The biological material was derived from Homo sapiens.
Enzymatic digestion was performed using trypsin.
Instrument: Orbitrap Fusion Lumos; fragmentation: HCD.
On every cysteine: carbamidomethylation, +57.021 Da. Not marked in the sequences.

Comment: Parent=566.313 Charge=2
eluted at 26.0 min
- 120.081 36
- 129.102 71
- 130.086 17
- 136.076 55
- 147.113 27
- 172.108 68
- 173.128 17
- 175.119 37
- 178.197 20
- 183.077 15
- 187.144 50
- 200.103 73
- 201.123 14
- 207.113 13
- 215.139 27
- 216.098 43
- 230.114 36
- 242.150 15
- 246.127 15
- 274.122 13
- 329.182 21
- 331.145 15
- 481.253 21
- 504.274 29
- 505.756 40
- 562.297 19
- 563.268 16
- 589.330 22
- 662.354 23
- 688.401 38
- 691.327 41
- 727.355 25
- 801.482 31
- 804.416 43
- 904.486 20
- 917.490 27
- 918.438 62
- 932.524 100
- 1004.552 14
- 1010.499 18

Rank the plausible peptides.
AQMLLAELSR
Chance of being right: 0.99

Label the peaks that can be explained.
* 175.119 = y1 +R
* 504.274 = y4 +ELS
* 688.401 = y6 +LA
* 801.482 = y7 +L
* 932.524 = y8 +M
* 200.103 = b2 +AQ
* 331.145 = b3 +M
* 183.077 = b2-NH3
* 172.108 = a2

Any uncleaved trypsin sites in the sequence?
Missed sites: 0.

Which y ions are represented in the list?
y1, y4, y6, y7 and y8.

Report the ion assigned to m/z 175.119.
m/z 175.119 is labelled y1, which refers to the last residue (R), charge 1+.